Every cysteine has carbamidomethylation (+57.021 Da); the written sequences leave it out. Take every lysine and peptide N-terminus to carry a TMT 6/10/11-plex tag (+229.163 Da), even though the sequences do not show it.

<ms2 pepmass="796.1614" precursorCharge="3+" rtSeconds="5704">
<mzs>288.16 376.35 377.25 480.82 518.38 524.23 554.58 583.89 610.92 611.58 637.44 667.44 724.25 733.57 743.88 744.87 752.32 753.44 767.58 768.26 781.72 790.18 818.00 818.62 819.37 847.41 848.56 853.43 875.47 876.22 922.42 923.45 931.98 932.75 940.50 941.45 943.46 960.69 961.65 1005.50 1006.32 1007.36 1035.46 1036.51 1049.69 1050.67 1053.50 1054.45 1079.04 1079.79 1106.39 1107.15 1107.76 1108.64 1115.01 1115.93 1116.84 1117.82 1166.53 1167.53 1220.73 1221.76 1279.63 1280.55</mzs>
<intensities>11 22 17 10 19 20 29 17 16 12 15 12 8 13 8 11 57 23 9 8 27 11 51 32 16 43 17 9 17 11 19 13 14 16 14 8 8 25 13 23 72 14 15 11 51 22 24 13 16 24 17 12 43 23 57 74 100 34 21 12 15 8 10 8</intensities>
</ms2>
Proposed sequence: FFIDTSIILFLNKK (99%)
Elemental formula: C108[13C]12H191N20[15N]3O26 | Calculated mass: 2385.4644 Da | Matched intensity: 58% | Protein's organism: Mus musculus | Observed mass: 2385.462 Da | Order taken from the database: none
Peak annotations: 376.35 y1, 480.82 y4^2+, 518.38 b7-18^2+, 524.23 b2, 554.58 y5^2+, 583.89 b8^2+, 610.92 y6^2+, 637.44 b3, 667.44 y7^2+, 724.25 y8^2+ or a4, 733.57 y2, 752.32 b4, 753.44 b4 M+1, 767.58 y9^2+, 790.18 precursor-18^3+, 818.00 y10^2+, 847.41 y3, 848.56 y3 M+1, 853.43 b5, 875.47 y11^2+, 922.42 b6-18, 923.45 b6-18 M+1, 931.98 y12^2+, 940.50 b6, 941.45 b6 M+1, 960.69 y4, 961.65 y4 M+1, 1005.50 y13^2+, 1006.32 b13^2+, 1035.46 b7-18, 1036.51 b7-18 M+1, 1053.50 b7, 1054.45 b7 M+1, 1107.76 y5, 1108.64 y5 M+1, 1166.53 b8, 1167.53 b8 M+1, 1220.73 y6, 1221.76 y6 M+1, 1279.63 b9, 1280.55 b9 M+1

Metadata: Sample from Mus musculus. Conditions of this sample: method: TMT labelled, phosphopeptide enrichment, LC-MS/MS. Digestion was done with trypsin. Method used for fragmentation: CID. Expect fragment mass errors of up to 0.5 m/z.